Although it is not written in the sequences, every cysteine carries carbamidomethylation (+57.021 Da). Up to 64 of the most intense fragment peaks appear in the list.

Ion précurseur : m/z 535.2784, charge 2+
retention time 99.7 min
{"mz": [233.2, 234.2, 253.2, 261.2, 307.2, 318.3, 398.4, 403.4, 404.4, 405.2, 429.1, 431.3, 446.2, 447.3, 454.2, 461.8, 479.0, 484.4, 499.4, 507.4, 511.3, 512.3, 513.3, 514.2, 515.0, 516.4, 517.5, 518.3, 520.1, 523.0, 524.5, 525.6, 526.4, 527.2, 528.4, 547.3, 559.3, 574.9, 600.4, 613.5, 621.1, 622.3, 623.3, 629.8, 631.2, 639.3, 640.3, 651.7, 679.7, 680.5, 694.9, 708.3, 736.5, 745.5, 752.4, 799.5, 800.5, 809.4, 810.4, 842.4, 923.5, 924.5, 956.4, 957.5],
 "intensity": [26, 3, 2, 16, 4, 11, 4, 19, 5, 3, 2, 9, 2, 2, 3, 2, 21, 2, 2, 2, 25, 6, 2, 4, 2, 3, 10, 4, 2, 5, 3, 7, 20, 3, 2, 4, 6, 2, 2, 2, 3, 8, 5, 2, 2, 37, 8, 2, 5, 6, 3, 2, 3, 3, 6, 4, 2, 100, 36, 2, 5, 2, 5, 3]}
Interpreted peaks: a2 at 233.2; b2 at 261.2; y2 at 307.2; b3 at 318.3; a4 at 403.4; b4 at 431.3; y3 at 454.2; y8 2+ at 479.0; y4 at 511.3; y4 isotope at 512.3; precursor-H2O 2+ at 526.4; b5 at 559.3; y5-NH3 at 622.3; y5 at 639.3; y5 isotope at 640.3; b7-H2O at 745.5; y6 at 752.4; y7 at 809.4; y7 isotope at 810.4; b8 at 923.5; b8 isotope at 924.5; y8 at 956.4; y8 isotope at 957.5
Sequence: LFGIQGFCK - 0.99
Mods: only the fixed ones
Precursor mass error: -0.4 ppm
Explained intensity: 74%
Bonds covered: 8 of 8

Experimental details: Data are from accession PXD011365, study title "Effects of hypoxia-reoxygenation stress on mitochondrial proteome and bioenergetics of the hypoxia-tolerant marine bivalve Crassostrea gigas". Species of origin: Magallana gigas. Conditions of this sample: material: gill mitochondria; extract: phosphoprotein-enriched mitochondrial proteins. The protease here was trypsin. The data were collected using CID fragmentation. Fragments were measured at unit resolution, so match them within 0.5 m/z.